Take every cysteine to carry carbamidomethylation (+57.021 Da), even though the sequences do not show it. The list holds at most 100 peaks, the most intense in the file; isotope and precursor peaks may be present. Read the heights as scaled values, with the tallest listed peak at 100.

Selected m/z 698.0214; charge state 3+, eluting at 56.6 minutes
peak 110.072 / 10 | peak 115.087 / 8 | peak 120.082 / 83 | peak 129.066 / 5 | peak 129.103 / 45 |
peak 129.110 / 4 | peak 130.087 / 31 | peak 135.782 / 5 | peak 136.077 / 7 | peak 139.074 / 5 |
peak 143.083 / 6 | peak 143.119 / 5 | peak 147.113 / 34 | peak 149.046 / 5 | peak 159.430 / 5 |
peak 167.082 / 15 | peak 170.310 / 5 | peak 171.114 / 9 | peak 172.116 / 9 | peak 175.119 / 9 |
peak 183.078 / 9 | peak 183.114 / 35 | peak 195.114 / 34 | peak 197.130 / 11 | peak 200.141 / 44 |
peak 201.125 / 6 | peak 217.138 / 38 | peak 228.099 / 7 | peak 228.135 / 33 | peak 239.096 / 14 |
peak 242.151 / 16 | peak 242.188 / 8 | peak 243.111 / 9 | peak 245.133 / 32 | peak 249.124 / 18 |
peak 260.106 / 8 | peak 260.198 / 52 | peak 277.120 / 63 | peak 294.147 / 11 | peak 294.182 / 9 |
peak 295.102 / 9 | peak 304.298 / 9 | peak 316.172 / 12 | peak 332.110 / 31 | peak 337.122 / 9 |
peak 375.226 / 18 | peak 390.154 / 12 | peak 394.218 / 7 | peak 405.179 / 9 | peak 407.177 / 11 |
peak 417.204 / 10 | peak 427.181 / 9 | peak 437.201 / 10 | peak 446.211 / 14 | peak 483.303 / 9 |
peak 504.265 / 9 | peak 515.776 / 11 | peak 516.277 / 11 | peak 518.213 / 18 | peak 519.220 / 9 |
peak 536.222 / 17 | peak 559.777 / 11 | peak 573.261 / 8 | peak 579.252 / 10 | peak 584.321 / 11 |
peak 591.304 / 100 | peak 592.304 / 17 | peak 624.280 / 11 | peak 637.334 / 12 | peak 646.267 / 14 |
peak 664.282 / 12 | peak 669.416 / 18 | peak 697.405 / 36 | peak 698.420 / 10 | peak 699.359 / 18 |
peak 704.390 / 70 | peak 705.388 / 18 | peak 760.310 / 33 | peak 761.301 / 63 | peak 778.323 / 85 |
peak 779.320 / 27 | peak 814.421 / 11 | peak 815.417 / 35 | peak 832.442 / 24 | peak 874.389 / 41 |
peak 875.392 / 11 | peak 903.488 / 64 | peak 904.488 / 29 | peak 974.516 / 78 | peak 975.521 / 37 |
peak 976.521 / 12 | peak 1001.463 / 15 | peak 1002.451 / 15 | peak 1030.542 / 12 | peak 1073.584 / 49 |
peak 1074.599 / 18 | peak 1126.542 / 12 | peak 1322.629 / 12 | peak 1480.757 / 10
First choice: QMFEQNLQVAAQISEDLK (99%)
Chemical formula: C90H146N24O31S | Monoisotopic mass: 2091.0307 Da | Error: +5.6 ppm | Intensity explained: 72% | Cleavages seen: 15 of 17 | Source protein: Exocyst complex component 3 (EXOC3, O60645) | Residues: 430-447 | Stretches of unproven order: Q1-M2, L7-Q8
Peaks accounted for: 147.113 -> y1+ | 260.198 -> y2+ | 375.226 -> y3+ | 504.265 -> y4+ | 591.304 -> y5+ | 704.390 -> y6+ | 832.442 -> y7+ | 903.488 -> y8+ | 974.516 -> y9+ | 1073.584 -> y10+ | 260.106 -> b2+ | 407.177 -> b3+ | 536.222 -> b4+ | 664.282 -> b5+ | 778.323 -> b6+ | 129.103 -> y1-H2O+ | 130.087 -> y1-NH3+ | 242.188 -> y2-H2O+ | 814.421 -> y7-H2O+ | 815.417 -> y7-NH3+ | 390.154 -> b3-NH3+ | 518.213 -> b4-H2O+ | 646.267 -> b5-H2O+ | 760.310 -> b6-H2O+ | 761.301 -> b6-NH3+ | 874.389 -> b7-NH3+ | 1001.463 -> b8-H2O+ | 1002.451 -> b8-NH3+ | 115.087 -> internal-AA-CO | 143.083 -> internal-AA | 143.119 -> internal-VA-CO | 171.114 -> internal-VA | 183.114 -> internal-IS-H2O | 200.141 -> internal-NL-CO | 201.125 -> internal-IS | 228.135 -> internal-NL | 242.151 -> internal-LQ | 243.111 -> internal-QN | 249.124 -> internal-FE-CO | 277.120 -> internal-FE | 332.110 -> internal-SED | 405.179 -> internal-FEQ | 519.220 -> internal-FEQN | 120.082 -> imm F | 592.304 -> y5+ isotope | 705.388 -> y6+ isotope | 779.320 -> b6+ isotope | 875.392 -> b7-NH3+ isotope | 904.488 -> y8+ isotope | 975.521 -> y9+ isotope | 976.521 -> y9+ 2nd isotope

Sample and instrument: Origin (species): Homo sapiens. Fragmented by HCD.